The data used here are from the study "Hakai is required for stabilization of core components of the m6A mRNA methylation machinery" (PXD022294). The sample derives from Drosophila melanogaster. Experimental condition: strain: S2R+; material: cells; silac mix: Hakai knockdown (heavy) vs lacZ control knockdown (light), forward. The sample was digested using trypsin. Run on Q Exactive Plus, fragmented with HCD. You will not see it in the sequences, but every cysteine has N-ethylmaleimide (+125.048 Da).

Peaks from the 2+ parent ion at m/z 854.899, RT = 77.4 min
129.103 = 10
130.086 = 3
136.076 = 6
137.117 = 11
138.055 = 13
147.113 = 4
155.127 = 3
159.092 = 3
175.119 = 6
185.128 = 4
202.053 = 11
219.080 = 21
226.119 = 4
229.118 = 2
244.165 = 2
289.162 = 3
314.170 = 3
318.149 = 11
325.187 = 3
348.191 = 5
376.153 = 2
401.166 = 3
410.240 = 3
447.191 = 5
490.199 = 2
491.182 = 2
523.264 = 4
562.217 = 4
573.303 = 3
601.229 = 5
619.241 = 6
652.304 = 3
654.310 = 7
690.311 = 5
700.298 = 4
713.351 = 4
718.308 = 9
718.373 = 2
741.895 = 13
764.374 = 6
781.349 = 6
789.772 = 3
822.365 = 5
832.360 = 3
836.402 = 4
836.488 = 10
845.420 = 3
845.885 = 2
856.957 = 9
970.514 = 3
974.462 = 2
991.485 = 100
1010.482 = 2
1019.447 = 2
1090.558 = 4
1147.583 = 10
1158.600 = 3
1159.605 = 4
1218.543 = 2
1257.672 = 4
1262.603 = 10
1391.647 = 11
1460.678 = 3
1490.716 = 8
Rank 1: AM(ox)VQ(deam)DGVPIEEAYNR, probability 0.99
Chemical formula: C72H113N19O27S
Matched intensity: 61%
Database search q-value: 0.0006
Protein match: Malic enzyme (Men-b, E1JIZ4)
Protein's organism: Drosophila melanogaster
Explained peaks: [(175.119, "y1 +R"), (289.162, "y2 +N"), (523.264, "y4 +AY"), (652.304, "y5 +E"), (781.349, "y6 +E"), (991.485, "y8 +PI"), (1090.558, "y9 +V"), (1147.583, "y10 +G"), (1262.603, "y11 +D"), (1391.647, "y12 +Q(deam)"), (1490.716, "y13 +V"), (219.080, "b2 +AM(ox)"), (318.149, "b3 +V"), (447.191, "b4 +Q(deam)"), (562.217, "b5 +D"), (619.241, "b6 +G"), (718.308, "b7 +V"), (974.462, "y8-17"), (601.229, "b6-18"), (654.310, "b7-64"), (700.298, "b7-18"), (690.311, "a7"), (845.885, "p-18^2"), (229.118, "internal VQ(deam)"), (376.153, "internal M(ox)VQ(deam)"), (401.166, "internal VQ(deam)DG"), (491.182, "internal M(ox)VQ(deam)D"), (136.076, "imm. Y")]